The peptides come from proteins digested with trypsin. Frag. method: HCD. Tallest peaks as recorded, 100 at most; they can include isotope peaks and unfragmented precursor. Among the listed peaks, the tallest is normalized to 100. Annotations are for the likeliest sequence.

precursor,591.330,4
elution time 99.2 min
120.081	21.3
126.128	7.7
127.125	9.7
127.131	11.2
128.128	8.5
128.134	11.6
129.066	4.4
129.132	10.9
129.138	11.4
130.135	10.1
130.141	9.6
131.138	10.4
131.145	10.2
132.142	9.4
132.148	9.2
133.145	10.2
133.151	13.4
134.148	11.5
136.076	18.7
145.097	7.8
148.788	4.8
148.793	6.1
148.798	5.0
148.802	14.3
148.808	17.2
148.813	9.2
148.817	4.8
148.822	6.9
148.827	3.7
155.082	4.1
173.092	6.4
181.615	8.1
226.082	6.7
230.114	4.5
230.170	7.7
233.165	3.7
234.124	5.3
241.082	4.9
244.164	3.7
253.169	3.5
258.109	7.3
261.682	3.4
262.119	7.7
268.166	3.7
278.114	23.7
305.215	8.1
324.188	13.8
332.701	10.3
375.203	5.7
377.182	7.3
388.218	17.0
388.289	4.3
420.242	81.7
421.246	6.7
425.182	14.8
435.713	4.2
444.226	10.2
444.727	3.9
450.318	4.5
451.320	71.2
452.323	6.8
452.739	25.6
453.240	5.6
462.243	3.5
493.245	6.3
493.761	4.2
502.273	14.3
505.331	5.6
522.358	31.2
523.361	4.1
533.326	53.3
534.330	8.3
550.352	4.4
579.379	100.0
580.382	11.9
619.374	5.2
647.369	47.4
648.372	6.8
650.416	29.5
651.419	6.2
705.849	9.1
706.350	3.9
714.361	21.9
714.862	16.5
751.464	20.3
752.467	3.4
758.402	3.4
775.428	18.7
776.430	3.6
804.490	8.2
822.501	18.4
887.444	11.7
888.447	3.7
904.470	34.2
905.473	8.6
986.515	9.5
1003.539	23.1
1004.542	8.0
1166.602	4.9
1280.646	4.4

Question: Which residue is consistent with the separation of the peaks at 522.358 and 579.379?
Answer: The interval measures 57.021 and matches glycine (G), residue mass 57.021.

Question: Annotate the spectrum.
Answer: 579.379 y(3) | 420.242 b(1) | 451.320 y(1) | 533.326 b(2) | 647.369 b(3) | 904.470 b(5) | 522.358 y(2) | 650.416 y(4) | 278.114 int(YN) | 1003.539 b(6) | 120.081 F immonium | 751.464 y(5) | 136.076 Y immonium | 775.428 b(4) | 822.501 y(6) | 425.182 int(YNF) | 133.151 tag reporter | 580.382 y(3) isotope | 887.444 b(5)-NH3 | 128.134 tag reporter | 134.148 tag reporter | 129.138 tag reporter | 127.131 tag reporter | 129.132 tag reporter | 131.138 tag reporter | 133.145 tag reporter | 131.145 tag reporter | 130.135 tag reporter | 127.125 tag reporter | 130.141 tag reporter | 986.515 b(6)-NH3 | 132.142 tag reporter | 132.148 tag reporter | 905.473 b(5) isotope | 128.128 tag reporter | 534.330 b(2) isotope | 804.490 y(6)-H2O | 305.215 cleaved tag | 1004.542 b(6) isotope | 145.097 int(AT-CO) | 126.128 tag reporter | 262.119 int(NF) | 377.182 int(VYN) | 258.109 int(QE) | 648.372 b(3) isotope | 452.323 y(1) isotope | 421.246 b(1) isotope | 173.092 int(AT) | 651.419 y(4) isotope | 375.203 int(NFL) | 505.331 a(2) | 234.124 int(NF-CO) | 619.374 a(3) | 1166.602 b(7) | 230.114 int(TAG) | 1280.646 b(8) | 129.066 int(AG) | 523.361 y(2) isotope | 155.082 int(AT-H2O) | 888.447 b(5)-NH3 isotope | 776.430 b(4) isotope | 253.169 y(2)-NH3(2+) | 752.467 y(5) isotope | 758.402 b(4)-NH3 | 261.682 y(2)(2+)

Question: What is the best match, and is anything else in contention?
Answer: {"(tmtpro)-DINQEVYNFLATAGAK(tmtpro)": "firm"}